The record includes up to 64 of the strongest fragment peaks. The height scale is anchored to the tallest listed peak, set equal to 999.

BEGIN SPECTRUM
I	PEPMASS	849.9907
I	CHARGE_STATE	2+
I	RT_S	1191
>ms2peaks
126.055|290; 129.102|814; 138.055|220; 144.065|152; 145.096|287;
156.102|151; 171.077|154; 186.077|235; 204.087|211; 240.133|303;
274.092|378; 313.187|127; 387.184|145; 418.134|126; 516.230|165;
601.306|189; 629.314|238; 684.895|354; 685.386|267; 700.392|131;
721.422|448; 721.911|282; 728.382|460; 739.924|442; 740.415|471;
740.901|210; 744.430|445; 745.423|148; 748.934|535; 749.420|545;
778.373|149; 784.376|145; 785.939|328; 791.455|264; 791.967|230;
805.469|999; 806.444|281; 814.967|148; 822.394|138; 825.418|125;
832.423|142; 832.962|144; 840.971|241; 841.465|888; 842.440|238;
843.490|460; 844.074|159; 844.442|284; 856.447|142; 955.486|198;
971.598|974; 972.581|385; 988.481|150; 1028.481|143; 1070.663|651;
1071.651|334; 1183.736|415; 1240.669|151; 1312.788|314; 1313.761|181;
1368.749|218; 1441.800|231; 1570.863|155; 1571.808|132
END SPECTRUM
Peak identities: {"240.133": "b2-18", "313.187": "y3-18", "387.184": "b3", "516.230": "b4", "629.314": "b5", "684.895": "b11^2+", "721.422": "y12^2+", "728.382": "b6", "739.924": "b12-18^2+", "740.415": "b12-17^2+", "744.430": "y6", "748.934": "b12^2+", "785.939": "y13^2+", "805.469": "b13^2+", "840.971": "p-18^2+", "841.465": "p-17^2+", "843.490": "y7", "971.598": "y8", "1070.663": "y9", "1183.736": "y10", "1240.669": "b10", "1312.788": "y11", "1570.863": "y13"}
Potential peptides:
1. KEEELVKVREKQLA: 99%
Modifications: none
Molecular formula: C74H131N21O24
Mass error: -0.4 ppm
Intensity explained: 51%
Taxon: Homo sapiens
Neutral mass: 1697.967 Da

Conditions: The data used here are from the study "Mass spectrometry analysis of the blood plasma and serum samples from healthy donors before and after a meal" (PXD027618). The sample comes from Homo sapiens. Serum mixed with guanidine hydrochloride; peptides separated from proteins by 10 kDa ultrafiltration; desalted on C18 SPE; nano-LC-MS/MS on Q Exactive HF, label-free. Sample details: material: blood serum; clinical group: healthy; extract: endogenous peptides (below 10 kDa ultrafiltrate, C18 desalted). The peptides were analyzed without enzymatic digestion. Mass spectrometer: Q Exactive HF.